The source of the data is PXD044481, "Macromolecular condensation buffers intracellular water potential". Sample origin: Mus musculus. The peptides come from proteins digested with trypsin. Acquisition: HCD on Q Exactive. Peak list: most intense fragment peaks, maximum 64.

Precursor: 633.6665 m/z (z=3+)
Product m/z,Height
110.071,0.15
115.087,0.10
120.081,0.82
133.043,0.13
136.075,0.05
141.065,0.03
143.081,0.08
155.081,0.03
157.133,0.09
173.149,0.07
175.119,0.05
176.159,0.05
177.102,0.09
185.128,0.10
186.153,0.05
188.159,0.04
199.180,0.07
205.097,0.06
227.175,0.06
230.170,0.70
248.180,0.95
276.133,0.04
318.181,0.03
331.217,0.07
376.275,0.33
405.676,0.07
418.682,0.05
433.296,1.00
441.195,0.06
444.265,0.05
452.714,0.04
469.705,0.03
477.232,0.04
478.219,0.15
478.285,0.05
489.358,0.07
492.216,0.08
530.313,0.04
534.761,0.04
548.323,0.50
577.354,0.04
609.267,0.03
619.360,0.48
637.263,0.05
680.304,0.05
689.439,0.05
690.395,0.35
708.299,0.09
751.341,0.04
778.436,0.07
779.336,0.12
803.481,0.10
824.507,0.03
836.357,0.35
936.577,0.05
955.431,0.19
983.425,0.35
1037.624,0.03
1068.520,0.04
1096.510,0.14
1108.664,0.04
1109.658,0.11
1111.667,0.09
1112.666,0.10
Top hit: [TMT6plex]-C[Carbamidomethyl]SC[Carbamidomethyl]AAGFLLAADGK[TMT6plex], 0.99
PTMs: a TMT 6/10/11-plex tag on the N-terminus, carbamidomethylation on C1, carbamidomethylation on C3 and a TMT 6/10/11-plex tag on K14
Chemical formula: C76[13C]8H137N19[15N]2O24S2
Calculated mass: 1897.9796 Da
Error: -1.0 ppm
Intensity explained: 70%
Bonds covered: 12 of 13
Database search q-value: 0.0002
Organism: Mus musculus
Residues whose order the peaks leave open: C1-S2
Assignments: {"115.087": "int. AA-CO", "120.081": "imm. F", "133.043": "imm. C(cam)", "143.081": "int. AA", "157.133": "int. LA-CO", "177.102": "int. GF-CO", "185.128": "int. LA", "199.180": "int. LL-CO", "205.097": "int. GF", "227.175": "int. LL", "230.170": "tag ion", "276.133": "int. AGF", "318.181": "int. GFL", "376.275": "y1", "433.296": "y2", "477.232": "b2", "530.313": "y3-H2O", "548.323": "y3", "609.267": "a3", "619.360": "y4", "637.263": "b3", "680.304": "a4", "690.395": "y5", "708.299": "b4", "751.341": "a5", "779.336": "b5", "803.481": "y6", "836.357": "b6", "955.431": "a7", "983.425": "b7", "1068.520": "a8", "1096.510": "b8"}